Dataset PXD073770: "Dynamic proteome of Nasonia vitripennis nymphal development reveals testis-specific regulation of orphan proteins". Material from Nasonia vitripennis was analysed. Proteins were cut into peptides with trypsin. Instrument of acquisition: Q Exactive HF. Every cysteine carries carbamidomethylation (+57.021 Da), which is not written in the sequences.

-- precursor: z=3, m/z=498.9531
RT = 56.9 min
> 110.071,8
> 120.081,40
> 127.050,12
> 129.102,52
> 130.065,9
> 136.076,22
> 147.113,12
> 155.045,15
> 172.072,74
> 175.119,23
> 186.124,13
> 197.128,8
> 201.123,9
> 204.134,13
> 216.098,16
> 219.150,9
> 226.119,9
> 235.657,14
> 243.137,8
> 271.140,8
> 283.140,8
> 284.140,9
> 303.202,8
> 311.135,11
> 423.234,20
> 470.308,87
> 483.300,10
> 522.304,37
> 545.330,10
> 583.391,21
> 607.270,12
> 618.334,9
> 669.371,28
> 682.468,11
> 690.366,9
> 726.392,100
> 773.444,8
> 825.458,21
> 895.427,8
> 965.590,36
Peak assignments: 175.119 = y1; 216.098 = b2; 235.657 = y4++; 470.308 = y4; 483.300 = y8++; 583.391 = y5; 895.427 = b8-NH3; 965.590 = y8
First choice: TNEGKPWVLPVVR
Estimated probability: 99%
Could also be: none found
Modifications: none
Chemical formula: C69H111N19O18
Bonds covered: 5 of 12
Protein: Aspartate aminotransferase (100120655, A0A7M7HB28)
Position in protein: 41-53
Neutral mass: 1493.837 Da
Order not shown by the fragments: T1-N2, E3-K5, P6-V8, P10-V12